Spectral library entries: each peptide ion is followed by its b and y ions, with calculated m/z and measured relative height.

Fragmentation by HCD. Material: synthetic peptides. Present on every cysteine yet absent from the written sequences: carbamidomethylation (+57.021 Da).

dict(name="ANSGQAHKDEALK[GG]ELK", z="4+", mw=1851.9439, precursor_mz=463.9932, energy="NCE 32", masses=[147.113,186.087,260.197,273.119,389.239,527.618,556.629,594.335,594.643,631.377,662.865,698.383,744.461,790.923,815.499,834.439,944.541,1059.568,1187.663], heights=[100.0,51.0,68.0,18.0,38.0,13.0,40.0,19.0,14.0,94.0,49.0,42.0,36.0,24.0,19.0,21.0,13.0,25.0,11.0], label=["y1","b2","y2","b3","y3","y13+++","y14+++","y9++","y15+++","y4","y10++","y11++","y5","y13++","y6","y14++","y7","y8","y9"])

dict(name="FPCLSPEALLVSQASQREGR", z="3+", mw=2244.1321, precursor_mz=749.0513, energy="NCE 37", masses=[175.119,232.140,245.128,405.159,509.755,517.284,518.243,559.289,605.275,615.831,672.373,707.892,732.375,772.413,803.412,820.939,864.455,902.408,920.997,931.470,1001.013,1018.502,1049.539,1117.571,1128.576,1230.655,1343.739], heights=[9.0,16.0,12.0,23.0,4.0,2.0,4.0,6.0,3.0,7.0,7.0,23.0,3.0,7.0,4.0,100.0,84.0,2.0,48.0,1.0,56.0,8.0,7.0,6.0,2.0,3.0,2.0], label=["y1","y2","b2","b3","y9++","y4","b4","y10++","b5","y11++","y12++","y13++","y6","y14++","y7","y15++","y16++","b8","y17++","y8","y18++","y9","y19++","y10","b10","y11","y12"])

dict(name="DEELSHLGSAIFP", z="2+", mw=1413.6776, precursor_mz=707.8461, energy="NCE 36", masses=[116.071,245.077,263.139,374.119,487.203,574.235,711.294,824.378,881.400,968.432,1039.469,1152.553,1299.622], heights=[100.0,8.0,44.0,7.0,3.0,3.0,21.0,26.0,12.0,14.0,26.0,15.0,2.0], label=["y1","b2","y2","b3","b4","b5","b6","b7","b8","b9","b10","b11","b12"])

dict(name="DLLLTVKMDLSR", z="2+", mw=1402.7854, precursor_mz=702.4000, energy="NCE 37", masses=[175.119,229.118,262.151,342.202,375.235,424.737,455.286,475.260,490.262,531.802,556.334,588.344,621.302,644.886,749.397,848.466,949.514,1062.598,1175.682], heights=[23.0,100.0,5.0,42.0,37.0,4.0,4.0,6.0,11.0,8.0,2.0,6.0,37.0,2.0,51.0,42.0,87.0,44.0,11.0], label=["y1","b2","y2","b3","y3","y7++","b4","y8++","y4","y9++","b5","y10++","y5","y11++","y6","y7","y8","y9","y10"])

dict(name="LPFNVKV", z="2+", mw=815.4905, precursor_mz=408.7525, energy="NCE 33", masses=[118.086,211.144,246.181,345.250,352.211,459.293,472.255,571.324,606.361,703.414], heights=[27.3,14.6,61.8,16.4,100.0,30.9,18.2,5.5,65.5,50.9], label=["y1","b2","y2","y3","y6++","y4","b4","b5","y5","y6"])

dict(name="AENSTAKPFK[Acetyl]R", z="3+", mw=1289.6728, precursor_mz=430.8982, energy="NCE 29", masses=[175.119,201.087,295.176,315.130,345.224,359.224,394.742,445.266,488.782,492.293,545.804,589.346,610.325,717.441,788.478,889.525,976.557], heights=[5.0,26.0,10.0,2.0,2.0,8.0,4.0,12.0,22.0,5.0,58.0,100.0,18.0,17.0,15.0,6.0,1.0], label=["y1","b2","y4++","b3","y2","y5++","y6++","y7++","y8++","y3","y9++","y4","y10++","y5","y6","y7","y8"])

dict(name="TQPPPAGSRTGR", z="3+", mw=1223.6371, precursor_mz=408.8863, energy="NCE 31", masses=[175.119,230.114,333.188,352.694,401.220,449.746,498.273,704.380,801.433,898.485], heights=[1.0,20.0,2.0,2.0,43.0,100.0,80.0,1.0,13.0,3.0], label=["y1","b2","y3","y7++","y8++","y9++","y10++","y7","y8","y9"])

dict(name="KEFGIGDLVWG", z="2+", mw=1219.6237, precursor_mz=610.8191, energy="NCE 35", masses=[258.145,262.119,361.187,374.187,405.213,462.235,573.303,575.319,589.298,632.340,747.367,860.451,959.520], heights=[6.0,100.0,3.0,1.0,6.0,4.0,3.0,17.0,2.0,4.0,20.0,27.0,50.0], label=["b2","y2","y3","b7++","b3","b4","b10++","b5","y5","b6","b7","b8","b9"])

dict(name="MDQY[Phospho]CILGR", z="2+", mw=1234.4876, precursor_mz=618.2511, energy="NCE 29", masses=[175.119,232.140,247.075,345.224,375.133,458.309,495.217,552.731,778.194,861.369,891.278,989.427,1004.362,1104.454], heights=[11.0,100.0,23.0,66.0,18.0,23.0,37.0,25.0,7.0,81.0,7.0,25.0,3.0,51.0], label=["y1","y2","b2","y3","b3","y4","y7++","y8++","b5","y6","b6","y7","b7","y8"])

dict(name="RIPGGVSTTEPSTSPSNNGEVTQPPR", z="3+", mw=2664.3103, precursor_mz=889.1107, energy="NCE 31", masses=[175.119,270.192,272.172,334.198,369.224,481.288,497.283,499.767,580.357,598.331,648.321,667.389,691.837,697.399,768.436,826.442,834.403,834.913,869.484,883.463,891.935,997.506,998.527,1034.501,1095.579,1111.549,1182.611,1198.581,1283.659,1295.634,1370.691,1382.666,1483.714,1554.776,1570.746,1667.798,1668.819], heights=[9.0,18.0,5.0,3.0,90.0,4.0,10.0,2.0,13.0,27.0,33.0,7.0,5.0,22.0,7.0,9.0,16.0,12.0,12.0,29.0,1.0,16.0,100.0,1.0,1.0,8.0,12.0,11.0,10.0,61.0,30.0,10.0,2.0,2.0,3.0,8.0,6.0], label=["y1","b2","y2","b7++","y3","b5","y4","b10++","b6","y5","y12++","b7","y13++","y6","b8","y7","y16++","b17++","b9","y8","b18++","y9","b10","b21++","b11","y10","b12","y11","b13","y12","b14","y13","y14","b16","y15","y16","b17"])

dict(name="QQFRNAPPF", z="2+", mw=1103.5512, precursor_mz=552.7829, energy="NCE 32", masses=[166.086,257.124,263.139,360.192,373.191,404.193,421.717,470.243,560.294,674.337,701.373,745.374,848.441,939.480,976.500], heights=[25.0,4.0,98.0,100.0,21.0,3.0,16.0,6.0,3.0,10.0,13.0,83.0,31.0,4.0,5.0], label=["y1","b2","y2","y3","b6++","b3","b7++","b8++","b4","b5","y6","b6","y7","b8","y8"])